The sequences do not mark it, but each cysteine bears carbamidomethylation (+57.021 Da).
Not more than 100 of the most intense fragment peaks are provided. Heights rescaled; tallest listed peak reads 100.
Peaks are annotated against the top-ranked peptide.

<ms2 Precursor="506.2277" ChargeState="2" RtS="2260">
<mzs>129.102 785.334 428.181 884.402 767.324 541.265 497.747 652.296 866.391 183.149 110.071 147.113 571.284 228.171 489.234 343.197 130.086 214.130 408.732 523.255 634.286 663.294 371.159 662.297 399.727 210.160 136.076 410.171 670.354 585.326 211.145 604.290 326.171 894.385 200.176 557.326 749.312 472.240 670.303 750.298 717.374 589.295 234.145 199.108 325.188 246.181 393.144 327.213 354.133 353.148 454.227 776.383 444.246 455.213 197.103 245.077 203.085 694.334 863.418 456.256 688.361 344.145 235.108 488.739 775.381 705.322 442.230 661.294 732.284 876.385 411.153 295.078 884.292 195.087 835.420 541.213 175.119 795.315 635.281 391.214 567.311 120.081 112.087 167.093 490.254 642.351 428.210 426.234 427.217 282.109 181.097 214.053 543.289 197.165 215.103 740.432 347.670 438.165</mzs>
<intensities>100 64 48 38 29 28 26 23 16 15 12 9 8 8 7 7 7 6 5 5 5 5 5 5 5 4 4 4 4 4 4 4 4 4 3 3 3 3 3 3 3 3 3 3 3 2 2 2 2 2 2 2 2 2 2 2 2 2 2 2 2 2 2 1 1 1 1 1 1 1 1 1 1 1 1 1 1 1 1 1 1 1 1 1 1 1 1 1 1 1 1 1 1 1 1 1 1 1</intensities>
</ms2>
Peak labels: 147.113 = y1, 246.181 = y2, 490.254 = y4, 604.290 = y5, 717.374 = y6, 295.078 = b2, 129.102 = y1-H2O, 130.086 = y1-NH3, 228.171 = y2-H2O, 472.240 = y4-H2O
Top hit: M(+15.99)M(+15.99)INDEVK - fairly high, 90%
Modifications: oxidation on M1 and oxidation on M2 | Elemental formula: C40H70N10O16S2 | Mass error: -0.4 ppm | Measured neutral mass: 1010.441 Da

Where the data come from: The digest was prepared with trypsin. The measurements used Orbitrap Exploris 480 as the mass spectrometer and HCD for fragmentation.